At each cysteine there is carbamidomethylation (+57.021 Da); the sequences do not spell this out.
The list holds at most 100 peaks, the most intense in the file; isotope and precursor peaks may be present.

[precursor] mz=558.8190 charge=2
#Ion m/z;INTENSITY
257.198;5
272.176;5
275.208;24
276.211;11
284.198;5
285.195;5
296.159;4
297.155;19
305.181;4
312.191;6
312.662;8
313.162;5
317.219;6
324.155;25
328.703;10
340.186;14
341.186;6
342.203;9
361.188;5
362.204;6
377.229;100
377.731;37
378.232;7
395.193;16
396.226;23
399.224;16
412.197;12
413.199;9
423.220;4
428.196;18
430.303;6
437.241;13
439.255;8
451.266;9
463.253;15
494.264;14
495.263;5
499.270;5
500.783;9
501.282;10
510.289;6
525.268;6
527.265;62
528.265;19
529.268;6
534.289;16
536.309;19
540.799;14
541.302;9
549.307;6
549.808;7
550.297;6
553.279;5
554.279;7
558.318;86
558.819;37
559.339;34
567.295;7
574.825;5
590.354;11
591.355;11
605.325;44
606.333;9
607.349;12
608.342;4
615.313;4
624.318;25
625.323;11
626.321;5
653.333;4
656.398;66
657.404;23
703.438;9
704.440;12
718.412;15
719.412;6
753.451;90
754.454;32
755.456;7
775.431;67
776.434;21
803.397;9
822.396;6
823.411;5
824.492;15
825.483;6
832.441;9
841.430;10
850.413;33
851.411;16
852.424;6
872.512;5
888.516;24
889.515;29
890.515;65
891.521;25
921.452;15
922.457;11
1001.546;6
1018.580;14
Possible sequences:
1) DLLGIAATGTGK (prob. 99%)
Error: +4.3 ppm | Matched intensity: 18% | Bonds covered: 8 of 11 | Species: Myxococcus xanthus | Precursor neutral mass: 1115.623 Da | Residues the ladder does not order: D1-L2, T10-K12
Fragment ions: 305.181 (y3+), 342.203 (b3+), 362.204 (y4+), 399.224 (b4+), 463.253 (y5+), 534.289 (y6+), 549.808 (prec-H2O++), 558.819 (prec++), 605.325 (y7+), 606.333 (y7+ isotope), 718.412 (y8+), 719.412 (y8+ isotope), 775.431 (y9+), 776.434 (y9+ isotope), 888.516 (y10+)
Probable second peptide in the scan: VPAQMPPEAPPELVAK, charge 3, m/z 558.64; its peaks: 317.219 (y3+), 396.226 (b4+), 430.303 (y4+), 527.265 (b5+), 624.318 (b6+), 656.398 (y6+), 753.451 (y7+), 824.492 (y8+), 850.413 (b8+), 921.452 (b9+)

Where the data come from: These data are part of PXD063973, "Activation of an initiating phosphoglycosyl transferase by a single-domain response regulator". The sample is from Myxococcus xanthus DK 1622. Proteolysis: trypsin. These are HCD spectra acquired on Orbitrap Exploris 480.